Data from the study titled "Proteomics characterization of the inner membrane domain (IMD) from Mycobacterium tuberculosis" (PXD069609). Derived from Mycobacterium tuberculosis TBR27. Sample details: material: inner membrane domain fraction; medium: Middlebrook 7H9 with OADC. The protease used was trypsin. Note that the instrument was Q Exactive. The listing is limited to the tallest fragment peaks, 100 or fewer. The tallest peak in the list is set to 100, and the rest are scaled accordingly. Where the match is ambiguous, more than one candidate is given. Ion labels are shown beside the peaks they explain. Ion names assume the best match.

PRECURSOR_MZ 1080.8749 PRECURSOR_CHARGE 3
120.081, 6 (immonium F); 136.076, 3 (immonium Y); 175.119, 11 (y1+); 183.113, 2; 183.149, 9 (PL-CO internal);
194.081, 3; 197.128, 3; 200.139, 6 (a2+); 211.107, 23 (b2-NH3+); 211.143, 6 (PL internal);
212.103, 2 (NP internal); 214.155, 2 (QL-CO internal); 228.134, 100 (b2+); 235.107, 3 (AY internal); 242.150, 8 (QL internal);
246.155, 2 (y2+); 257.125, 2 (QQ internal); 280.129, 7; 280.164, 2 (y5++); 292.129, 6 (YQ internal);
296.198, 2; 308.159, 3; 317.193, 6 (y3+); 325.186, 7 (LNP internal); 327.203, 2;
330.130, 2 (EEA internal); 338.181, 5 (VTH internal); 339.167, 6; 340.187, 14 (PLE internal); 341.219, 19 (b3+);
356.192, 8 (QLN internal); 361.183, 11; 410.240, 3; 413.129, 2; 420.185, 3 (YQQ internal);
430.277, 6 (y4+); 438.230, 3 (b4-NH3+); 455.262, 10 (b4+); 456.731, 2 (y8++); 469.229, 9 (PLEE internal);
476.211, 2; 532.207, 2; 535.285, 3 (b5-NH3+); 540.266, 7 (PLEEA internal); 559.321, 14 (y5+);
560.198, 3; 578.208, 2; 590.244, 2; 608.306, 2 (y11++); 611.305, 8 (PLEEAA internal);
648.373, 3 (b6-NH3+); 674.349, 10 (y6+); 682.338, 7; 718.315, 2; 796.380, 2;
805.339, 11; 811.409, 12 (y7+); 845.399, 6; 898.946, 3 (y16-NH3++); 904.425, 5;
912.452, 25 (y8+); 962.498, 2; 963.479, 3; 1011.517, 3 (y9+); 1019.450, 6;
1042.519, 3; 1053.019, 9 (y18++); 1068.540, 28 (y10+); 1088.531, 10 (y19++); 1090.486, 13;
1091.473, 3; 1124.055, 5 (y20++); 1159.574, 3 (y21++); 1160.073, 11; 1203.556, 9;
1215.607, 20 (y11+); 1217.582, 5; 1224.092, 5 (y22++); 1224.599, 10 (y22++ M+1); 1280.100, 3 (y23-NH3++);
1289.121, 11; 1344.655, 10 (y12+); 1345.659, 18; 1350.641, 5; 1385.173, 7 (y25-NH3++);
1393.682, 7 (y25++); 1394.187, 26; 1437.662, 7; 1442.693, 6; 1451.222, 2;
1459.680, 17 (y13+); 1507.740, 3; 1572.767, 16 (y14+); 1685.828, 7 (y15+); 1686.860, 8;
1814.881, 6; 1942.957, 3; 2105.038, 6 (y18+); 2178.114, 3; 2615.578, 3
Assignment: VQLNPLEEAAAYQQLLDEFGVTHDELAAR
Match confidence: 0.99
Mass error: -2.2 ppm; Intensity explained: 69%; Bonds covered: 23 of 28; Protein match: Probable chromosome-partitioning protein ParB (parB, P9WIJ9); Measured neutral mass: 3239.603 Da; Order taken from the database: V1-Q2, P5-E7, Y12-Q14